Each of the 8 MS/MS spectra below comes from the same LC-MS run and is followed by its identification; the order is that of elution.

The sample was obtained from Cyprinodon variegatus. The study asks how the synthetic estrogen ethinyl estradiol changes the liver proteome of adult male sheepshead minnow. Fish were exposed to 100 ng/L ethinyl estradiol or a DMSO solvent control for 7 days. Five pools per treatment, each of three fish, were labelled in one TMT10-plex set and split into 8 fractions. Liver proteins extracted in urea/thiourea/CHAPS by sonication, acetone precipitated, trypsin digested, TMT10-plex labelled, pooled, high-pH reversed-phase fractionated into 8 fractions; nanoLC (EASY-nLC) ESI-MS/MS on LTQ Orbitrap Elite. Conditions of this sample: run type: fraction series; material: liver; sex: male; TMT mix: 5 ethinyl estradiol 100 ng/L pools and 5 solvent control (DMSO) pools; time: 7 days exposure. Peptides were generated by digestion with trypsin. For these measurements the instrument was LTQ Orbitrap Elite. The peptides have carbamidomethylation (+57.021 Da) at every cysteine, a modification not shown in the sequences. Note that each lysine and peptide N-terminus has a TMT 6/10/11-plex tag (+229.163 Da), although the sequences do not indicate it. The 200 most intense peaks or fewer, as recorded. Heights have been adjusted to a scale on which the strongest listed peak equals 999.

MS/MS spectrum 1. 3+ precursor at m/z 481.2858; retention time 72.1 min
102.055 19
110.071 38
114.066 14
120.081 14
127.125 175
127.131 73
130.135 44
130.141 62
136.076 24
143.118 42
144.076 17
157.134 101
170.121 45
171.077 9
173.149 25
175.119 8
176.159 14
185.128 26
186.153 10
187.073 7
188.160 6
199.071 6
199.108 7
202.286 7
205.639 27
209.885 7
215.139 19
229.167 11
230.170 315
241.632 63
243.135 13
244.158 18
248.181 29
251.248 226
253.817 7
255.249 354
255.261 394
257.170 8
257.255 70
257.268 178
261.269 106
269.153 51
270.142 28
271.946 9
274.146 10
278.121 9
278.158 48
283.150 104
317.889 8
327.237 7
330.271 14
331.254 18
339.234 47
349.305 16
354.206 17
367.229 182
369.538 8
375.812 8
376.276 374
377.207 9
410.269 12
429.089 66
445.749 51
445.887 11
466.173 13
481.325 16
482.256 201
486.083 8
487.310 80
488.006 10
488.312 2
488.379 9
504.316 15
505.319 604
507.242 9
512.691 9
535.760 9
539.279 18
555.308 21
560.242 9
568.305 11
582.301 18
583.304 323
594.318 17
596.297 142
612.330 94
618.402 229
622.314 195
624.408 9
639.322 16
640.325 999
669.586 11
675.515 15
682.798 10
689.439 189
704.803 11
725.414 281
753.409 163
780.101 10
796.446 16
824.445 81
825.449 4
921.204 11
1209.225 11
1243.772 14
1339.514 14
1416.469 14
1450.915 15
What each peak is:
102.055 → imm. E
110.071 → imm. H
127.125 → tag reporter
127.131 → tag reporter
130.135 → tag reporter
130.141 → tag reporter
157.134 → int. IA-CO
185.128 → int. IA
215.139 → int. LE-CO
230.170 → whole tag
241.632 → b_2++
243.135 → int. LE
244.158 → y_2-H2O++
283.150 → b_3-H2O++
339.234 → a_1
367.229 → b_1
376.276 → y_1
377.207 → b_5++
487.310 → y_2-H2O
488.312 → y_2-H2O 13C
505.319 → y_2
555.308 → a_3
583.304 → b_3
612.330 → a_4
618.402 → y_3
622.314 → b_4-H2O
640.325 → b_4
689.439 → y_4
725.414 → a_5
753.409 → b_5
796.446 → a_6
824.445 → b_6
825.449 → b_6 13C
Proposed peptide: HDTGIALEK
Chance of being right: 99%
Other candidates: none
Modified residues: only the fixed ones; Molecular formula: C58[13C]8H110N14[15N]2O19; Theoretical neutral mass: 1440.8342 Da; Bond coverage: 8 of 8

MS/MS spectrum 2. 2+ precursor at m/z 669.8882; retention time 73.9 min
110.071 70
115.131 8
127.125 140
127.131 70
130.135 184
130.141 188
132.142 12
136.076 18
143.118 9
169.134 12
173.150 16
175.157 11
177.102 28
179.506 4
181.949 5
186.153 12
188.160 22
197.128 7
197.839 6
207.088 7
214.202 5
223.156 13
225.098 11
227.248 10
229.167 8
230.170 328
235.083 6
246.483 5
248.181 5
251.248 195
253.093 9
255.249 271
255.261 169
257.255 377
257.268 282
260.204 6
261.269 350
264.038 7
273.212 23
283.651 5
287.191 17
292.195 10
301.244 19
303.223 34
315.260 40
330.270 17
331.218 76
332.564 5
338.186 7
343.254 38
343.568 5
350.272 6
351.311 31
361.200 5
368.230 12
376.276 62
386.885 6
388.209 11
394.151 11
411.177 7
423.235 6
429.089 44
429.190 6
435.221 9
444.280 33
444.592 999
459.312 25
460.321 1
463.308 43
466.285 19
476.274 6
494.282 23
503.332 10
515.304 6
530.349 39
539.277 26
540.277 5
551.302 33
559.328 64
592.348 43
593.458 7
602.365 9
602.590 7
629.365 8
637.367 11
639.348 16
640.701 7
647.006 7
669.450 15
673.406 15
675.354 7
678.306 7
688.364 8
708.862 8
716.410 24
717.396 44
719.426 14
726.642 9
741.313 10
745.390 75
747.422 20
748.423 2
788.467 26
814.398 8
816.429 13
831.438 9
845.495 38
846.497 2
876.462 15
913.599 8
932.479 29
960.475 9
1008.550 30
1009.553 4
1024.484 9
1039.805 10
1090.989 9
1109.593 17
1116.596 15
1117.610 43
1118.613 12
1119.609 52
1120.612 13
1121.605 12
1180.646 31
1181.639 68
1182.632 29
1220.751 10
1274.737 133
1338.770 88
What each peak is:
127.125 → tag reporter
127.131 → tag reporter
130.135 → tag reporter
130.141 → tag reporter
136.076 → imm. Y
230.170 → whole tag
303.223 → a_1
331.218 → b_1
376.276 → y_1
463.308 → y_2
466.285 → a_2
476.274 → b_2-H2O
494.282 → b_2
551.302 → b_3
592.348 → y_3
673.406 → y_4-H2O
719.426 → a_5
747.422 → b_5
748.423 → b_5 13C
788.467 → y_5
845.495 → y_6
846.497 → y_6 13C
876.462 → b_6
1008.550 → y_7
1009.553 → y_7 13C
1338.770 → precursor
Proposed peptide: TYGPVESK
Chance of being right: 90%
Other candidates: none
Modified residues: only the fixed ones; Molecular formula: C55[13C]8H101N11[15N]2O18; Theoretical neutral mass: 1337.7597 Da; Bond coverage: 6 of 7

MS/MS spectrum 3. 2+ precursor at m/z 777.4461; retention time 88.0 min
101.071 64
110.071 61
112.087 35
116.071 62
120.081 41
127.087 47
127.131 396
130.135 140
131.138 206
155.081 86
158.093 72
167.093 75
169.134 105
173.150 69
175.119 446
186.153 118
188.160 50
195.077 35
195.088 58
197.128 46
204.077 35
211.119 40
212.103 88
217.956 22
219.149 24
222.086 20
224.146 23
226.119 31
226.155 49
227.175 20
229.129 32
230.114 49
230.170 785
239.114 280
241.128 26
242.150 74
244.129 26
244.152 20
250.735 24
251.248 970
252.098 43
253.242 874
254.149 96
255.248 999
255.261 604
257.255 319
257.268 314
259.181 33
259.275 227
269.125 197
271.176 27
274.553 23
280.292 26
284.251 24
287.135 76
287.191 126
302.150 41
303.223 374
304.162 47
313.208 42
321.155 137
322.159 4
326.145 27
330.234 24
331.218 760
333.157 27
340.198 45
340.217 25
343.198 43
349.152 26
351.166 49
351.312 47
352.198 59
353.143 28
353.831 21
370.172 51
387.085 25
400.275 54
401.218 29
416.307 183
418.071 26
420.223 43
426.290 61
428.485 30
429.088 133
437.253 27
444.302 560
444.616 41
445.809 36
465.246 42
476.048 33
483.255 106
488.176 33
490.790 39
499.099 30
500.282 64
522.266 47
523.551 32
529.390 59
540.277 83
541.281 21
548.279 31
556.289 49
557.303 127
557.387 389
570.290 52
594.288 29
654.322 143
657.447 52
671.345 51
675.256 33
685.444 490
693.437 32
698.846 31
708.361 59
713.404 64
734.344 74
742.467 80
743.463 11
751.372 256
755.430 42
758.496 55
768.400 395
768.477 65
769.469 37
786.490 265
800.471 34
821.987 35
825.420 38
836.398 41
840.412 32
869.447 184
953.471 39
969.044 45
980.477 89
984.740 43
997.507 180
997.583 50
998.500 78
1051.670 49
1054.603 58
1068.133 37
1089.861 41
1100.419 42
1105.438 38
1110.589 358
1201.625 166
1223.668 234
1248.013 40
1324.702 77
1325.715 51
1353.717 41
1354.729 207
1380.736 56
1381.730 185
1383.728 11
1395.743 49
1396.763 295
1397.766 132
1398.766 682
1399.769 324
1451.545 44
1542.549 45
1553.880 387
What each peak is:
101.071 → imm. Q
112.087 → imm. R-NH3
127.131 → tag reporter
130.135 → tag reporter
131.138 → tag reporter
158.093 → y_1-NH3
175.119 → y_1
230.170 → whole tag
254.149 → int. GPV
269.125 → int. PNG
287.135 → y_2-NH3
303.223 → a_1
304.162 → y_2
331.218 → b_1
343.198 → int. IQT
370.172 → int. TPNG
416.307 → a_2
426.290 → b_2-H2O
444.302 → b_2
465.246 → int. PNGPV
483.255 → y_4-NH3
500.282 → y_4
529.390 → a_3
540.277 → y_5-NH3
541.281 → y_5-NH3 13C
557.303 → y_5
557.387 → b_3
594.288 → int. PNGPVE
654.322 → y_6-NH3
657.447 → a_4
671.345 → y_6
685.444 → b_4
751.372 → y_7-NH3
758.496 → a_5
768.400 → y_7
768.477 → b_5-H2O
769.469 → b_5-NH3
786.490 → b_5
869.447 → y_8
980.477 → y_9-NH3
997.507 → y_9
997.583 → b_7
1054.603 → b_8
1110.589 → y_10
1223.668 → y_11
1553.880 → precursor
Proposed peptide: TIIQTPNGPVER
Chance of being right: 99%
Other candidates: none
Modified residues: only the fixed ones; Molecular formula: C65[13C]4H117N18[15N]O21; Theoretical neutral mass: 1552.8776 Da; Bond coverage: 10 of 11; Protein's organism: Cyprinodon variegatus

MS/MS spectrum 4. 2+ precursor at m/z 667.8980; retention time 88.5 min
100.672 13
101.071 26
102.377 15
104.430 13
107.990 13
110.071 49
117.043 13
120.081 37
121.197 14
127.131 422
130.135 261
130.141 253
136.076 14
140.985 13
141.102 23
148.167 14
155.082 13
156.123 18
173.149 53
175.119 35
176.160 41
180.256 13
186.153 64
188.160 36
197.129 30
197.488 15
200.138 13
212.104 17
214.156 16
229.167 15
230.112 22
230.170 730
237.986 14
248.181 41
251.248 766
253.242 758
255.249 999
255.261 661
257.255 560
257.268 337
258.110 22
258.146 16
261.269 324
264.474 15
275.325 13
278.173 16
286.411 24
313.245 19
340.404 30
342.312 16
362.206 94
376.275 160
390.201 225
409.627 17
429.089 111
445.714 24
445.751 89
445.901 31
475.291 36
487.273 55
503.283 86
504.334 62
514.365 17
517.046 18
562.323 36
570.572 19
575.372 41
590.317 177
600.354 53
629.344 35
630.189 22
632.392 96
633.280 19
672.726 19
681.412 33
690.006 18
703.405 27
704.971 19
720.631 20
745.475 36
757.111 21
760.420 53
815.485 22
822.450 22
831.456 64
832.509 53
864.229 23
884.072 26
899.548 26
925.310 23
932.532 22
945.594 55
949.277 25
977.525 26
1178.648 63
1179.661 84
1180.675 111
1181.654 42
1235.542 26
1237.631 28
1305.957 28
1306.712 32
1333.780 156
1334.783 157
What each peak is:
101.071 → imm. Q
127.131 → tag reporter
130.135 → tag reporter
130.141 → tag reporter
230.170 → whole tag
362.206 → a_1
376.275 → y_1
390.201 → b_1
475.291 → a_2
503.283 → b_2
504.334 → y_2
562.323 → a_3
575.372 → y_3
590.317 → b_3
632.392 → y_4
703.405 → b_4
745.475 → y_5
760.420 → b_5
815.485 → y_6-NH3
831.456 → b_6
832.509 → y_6
945.594 → y_7
1334.783 → precursor
Proposed peptide: CLSLGAQK
Chance of being right: 90%
Other candidates: none
Modified residues: only the fixed ones; Molecular formula: C52[13C]8H105N13[15N]2O16S; Theoretical neutral mass: 1333.7794 Da; Bond coverage: 7 of 7

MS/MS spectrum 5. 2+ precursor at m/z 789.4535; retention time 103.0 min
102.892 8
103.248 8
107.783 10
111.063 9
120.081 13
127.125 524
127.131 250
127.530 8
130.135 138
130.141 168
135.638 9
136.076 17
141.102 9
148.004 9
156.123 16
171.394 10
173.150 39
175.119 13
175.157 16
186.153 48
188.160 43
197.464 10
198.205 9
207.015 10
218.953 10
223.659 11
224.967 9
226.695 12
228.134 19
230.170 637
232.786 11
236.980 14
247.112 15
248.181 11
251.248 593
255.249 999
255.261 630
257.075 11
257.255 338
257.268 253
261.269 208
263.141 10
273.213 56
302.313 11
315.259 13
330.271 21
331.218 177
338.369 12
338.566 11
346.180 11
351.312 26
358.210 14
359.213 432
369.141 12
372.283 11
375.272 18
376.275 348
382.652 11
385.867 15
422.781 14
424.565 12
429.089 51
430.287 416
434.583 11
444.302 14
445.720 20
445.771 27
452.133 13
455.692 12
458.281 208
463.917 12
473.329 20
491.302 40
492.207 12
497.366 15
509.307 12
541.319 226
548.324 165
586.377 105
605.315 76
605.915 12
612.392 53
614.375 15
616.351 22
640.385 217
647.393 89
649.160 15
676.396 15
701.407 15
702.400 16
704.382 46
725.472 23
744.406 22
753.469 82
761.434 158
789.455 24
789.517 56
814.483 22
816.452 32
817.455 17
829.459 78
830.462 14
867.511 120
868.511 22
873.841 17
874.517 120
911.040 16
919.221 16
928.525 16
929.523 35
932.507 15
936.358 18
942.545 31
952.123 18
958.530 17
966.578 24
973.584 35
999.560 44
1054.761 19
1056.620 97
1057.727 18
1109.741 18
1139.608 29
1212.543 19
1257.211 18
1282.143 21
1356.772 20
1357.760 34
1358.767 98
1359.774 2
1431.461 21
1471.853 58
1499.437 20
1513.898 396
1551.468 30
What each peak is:
127.125 → tag reporter
127.131 → tag reporter
130.135 → tag reporter
130.141 → tag reporter
230.170 → whole tag
331.218 → a_1
346.180 → int. VM[Oxidation]V
359.213 → b_1
376.275 → y_1
430.287 → a_2
458.281 → b_2
491.302 → y_2
541.319 → b_3-CH4SO
548.324 → y_3
605.315 → b_3
640.385 → b_4-CH4SO
647.393 → y_4
704.382 → b_4
744.406 → y_5-NH3
753.469 → b_5-CH4SO
761.434 → y_5
789.455 → precursor++
867.511 → b_6-CH4SO
868.511 → b_6-CH4SO 13C
874.517 → y_6
966.578 → b_7-CH4SO
973.584 → y_7
1056.620 → y_8-CH4SO
Proposed peptide: EVM[Oxidation]VINVGDK
Chance of being right: 99%
Other candidates: none
Modified residues: oxidation on M3; Molecular formula: C63[13C]8H122N14[15N]2O21S; Theoretical neutral mass: 1576.8900 Da; Bond coverage: 9 of 9

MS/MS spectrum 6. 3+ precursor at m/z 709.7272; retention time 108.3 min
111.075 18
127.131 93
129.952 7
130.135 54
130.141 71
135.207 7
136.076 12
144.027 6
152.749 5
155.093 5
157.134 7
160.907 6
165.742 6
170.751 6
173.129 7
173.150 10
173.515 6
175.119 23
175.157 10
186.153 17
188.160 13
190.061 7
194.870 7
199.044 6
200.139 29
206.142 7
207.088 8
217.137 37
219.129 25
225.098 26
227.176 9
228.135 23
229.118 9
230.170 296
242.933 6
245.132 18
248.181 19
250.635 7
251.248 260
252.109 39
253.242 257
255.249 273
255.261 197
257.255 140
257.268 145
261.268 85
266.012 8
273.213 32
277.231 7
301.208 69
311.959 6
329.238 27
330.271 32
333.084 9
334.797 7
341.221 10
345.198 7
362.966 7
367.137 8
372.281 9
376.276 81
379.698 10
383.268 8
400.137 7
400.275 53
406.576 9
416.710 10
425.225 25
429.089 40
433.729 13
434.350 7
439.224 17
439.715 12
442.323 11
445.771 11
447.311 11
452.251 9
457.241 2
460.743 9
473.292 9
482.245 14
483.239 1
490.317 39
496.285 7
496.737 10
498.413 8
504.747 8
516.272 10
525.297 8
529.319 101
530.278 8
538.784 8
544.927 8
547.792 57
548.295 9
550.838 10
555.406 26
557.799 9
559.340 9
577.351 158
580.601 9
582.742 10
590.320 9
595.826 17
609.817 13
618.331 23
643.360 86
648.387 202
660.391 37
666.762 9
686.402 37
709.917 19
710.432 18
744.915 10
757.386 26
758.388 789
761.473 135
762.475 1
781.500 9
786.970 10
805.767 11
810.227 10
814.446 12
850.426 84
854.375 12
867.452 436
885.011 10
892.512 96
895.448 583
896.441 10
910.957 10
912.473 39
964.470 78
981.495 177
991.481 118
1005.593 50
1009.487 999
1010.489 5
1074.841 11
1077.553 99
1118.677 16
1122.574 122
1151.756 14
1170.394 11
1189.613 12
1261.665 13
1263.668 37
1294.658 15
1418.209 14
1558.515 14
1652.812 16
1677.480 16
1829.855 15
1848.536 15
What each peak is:
127.131 → tag reporter
130.135 → tag reporter
130.141 → tag reporter
200.139 → int. NI-CO
217.137 → int. LM-CO
227.176 → int. IL
228.135 → int. NI
229.118 → int. VE
230.170 → whole tag
245.132 → int. LM
252.109 → int. HN
273.213 → a_1
301.208 → b_1
341.221 → int. NIL
367.137 → int. NDH
372.281 → a_2
376.276 → y_1
400.275 → b_2
439.224 → b_6-H2O++
439.715 → b_6-NH3++
473.292 → y_2-NH3
490.317 → y_2
496.737 → b_7-NH3++
529.319 → b_3
550.838 → y_8-H2O++
559.340 → y_3-H2O
577.351 → y_3
609.817 → b_9-NH3++
618.331 → b_9++
643.360 → b_4
648.387 → y_4
758.388 → b_5
761.473 → y_5
762.475 → y_5 13C
867.452 → b_14-H2O++
892.512 → y_6
895.448 → b_6
981.495 → a_7
991.481 → b_7-H2O
1005.593 → y_7
1009.487 → b_7
1010.489 → b_7 13C
1118.677 → y_8
1122.574 → b_8
Proposed peptide: AVENDHNILMIASNK
Chance of being right: 99%
Other candidates: none
Modified residues: only the fixed ones; Molecular formula: C86[13C]8H157N23[15N]2O28S; Theoretical neutral mass: 2126.1560 Da; Bond coverage: 14 of 14; Protein's organism: Cyprinodon variegatus

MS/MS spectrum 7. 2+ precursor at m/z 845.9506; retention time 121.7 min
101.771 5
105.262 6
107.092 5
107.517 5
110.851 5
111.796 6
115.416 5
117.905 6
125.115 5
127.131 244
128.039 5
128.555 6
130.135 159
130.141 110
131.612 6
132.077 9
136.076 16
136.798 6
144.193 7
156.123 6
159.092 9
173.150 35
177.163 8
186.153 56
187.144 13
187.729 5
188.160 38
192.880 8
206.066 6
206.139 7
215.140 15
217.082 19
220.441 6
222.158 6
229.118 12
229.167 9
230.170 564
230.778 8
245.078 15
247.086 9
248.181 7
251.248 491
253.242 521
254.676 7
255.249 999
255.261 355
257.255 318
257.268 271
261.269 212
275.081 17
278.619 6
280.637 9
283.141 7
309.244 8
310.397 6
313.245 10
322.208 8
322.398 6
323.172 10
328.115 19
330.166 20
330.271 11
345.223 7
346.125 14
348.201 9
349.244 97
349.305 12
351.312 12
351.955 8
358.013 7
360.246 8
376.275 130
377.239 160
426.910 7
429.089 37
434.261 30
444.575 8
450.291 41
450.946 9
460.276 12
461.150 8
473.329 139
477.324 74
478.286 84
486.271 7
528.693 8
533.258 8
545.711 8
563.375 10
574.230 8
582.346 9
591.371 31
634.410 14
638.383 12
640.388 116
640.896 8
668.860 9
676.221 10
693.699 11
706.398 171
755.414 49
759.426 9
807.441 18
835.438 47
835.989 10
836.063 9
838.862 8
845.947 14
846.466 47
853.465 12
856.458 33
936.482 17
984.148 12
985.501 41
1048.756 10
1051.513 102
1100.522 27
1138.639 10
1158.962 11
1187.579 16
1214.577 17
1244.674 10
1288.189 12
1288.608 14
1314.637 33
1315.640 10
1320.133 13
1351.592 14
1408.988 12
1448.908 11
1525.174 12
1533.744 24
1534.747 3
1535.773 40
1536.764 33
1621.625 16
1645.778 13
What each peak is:
127.131 → tag reporter
130.135 → tag reporter
130.141 → tag reporter
136.076 → imm. Y
230.170 → whole tag
328.115 → int. DET-H2O
330.166 → int. TLD
346.125 → int. DET
349.244 → a_1
376.275 → y_1
377.239 → b_1
450.291 → a_2
460.276 → b_2-H2O
461.150 → int. DETD
477.324 → y_2
478.286 → b_2
563.375 → a_3
591.371 → b_3
640.388 → y_3
706.398 → b_4
755.414 → y_4
807.441 → a_5
835.438 → b_5
845.947 → precursor++
856.458 → y_5
936.482 → b_6
985.501 → y_6
1051.513 → b_7
1100.522 → y_7
1214.577 → b_8
Proposed peptide: FTLDETDYTK
Chance of being right: 99%
Other candidates: none
Modified residues: only the fixed ones; Molecular formula: C71[13C]8H121N13[15N]2O25; Theoretical neutral mass: 1689.8867 Da; Bond coverage: 9 of 9; Protein's organism: Cyprinodon variegatus

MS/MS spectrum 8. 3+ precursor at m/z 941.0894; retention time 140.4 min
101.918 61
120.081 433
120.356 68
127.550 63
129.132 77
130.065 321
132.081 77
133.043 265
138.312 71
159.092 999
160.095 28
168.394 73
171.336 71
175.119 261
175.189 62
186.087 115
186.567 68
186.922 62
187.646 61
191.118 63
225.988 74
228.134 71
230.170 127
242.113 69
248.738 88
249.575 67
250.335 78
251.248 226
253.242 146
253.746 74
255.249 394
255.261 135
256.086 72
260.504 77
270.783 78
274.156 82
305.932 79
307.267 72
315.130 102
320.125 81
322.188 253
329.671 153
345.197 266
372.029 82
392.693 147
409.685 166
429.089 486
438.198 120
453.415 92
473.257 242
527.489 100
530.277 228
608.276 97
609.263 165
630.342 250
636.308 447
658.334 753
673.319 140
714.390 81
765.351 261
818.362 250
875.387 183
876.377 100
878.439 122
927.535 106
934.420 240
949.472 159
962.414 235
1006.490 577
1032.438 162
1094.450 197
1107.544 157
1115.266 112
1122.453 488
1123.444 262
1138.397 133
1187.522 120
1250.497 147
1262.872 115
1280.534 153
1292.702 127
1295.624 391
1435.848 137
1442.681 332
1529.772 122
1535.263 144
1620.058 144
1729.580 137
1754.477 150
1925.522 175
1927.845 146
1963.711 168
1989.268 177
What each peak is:
120.081 → imm. F
129.132 → tag reporter
133.043 → imm. C(cam)
159.092 → imm. W
160.095 → imm. W 13C
175.119 → y_1
186.087 → int. QG
230.170 → whole tag
315.130 → int. EGQ
322.188 → y_2
345.197 → b_1
473.257 → b_2
530.277 → b_3
630.342 → a_4
636.308 → y_5
658.334 → b_4
765.351 → y_6
818.362 → b_5
875.387 → b_6
878.439 → y_7
934.420 → a_7
949.472 → y_8
962.414 → b_7
1006.490 → y_9
1094.450 → a_8
1107.544 → y_10
1122.453 → b_8
1295.624 → y_12
1442.681 → y_13
Proposed peptide: DQGQCGSCWAFSTTGALEGQEFR
Chance of being right: 99%
Other candidates: none
Modified residues: only the fixed ones; Molecular formula: C116[13C]4H178N33[15N]O41S2; Theoretical neutral mass: 2820.2435 Da; Bond coverage: 18 of 22; Protein's organism: Cyprinodon variegatus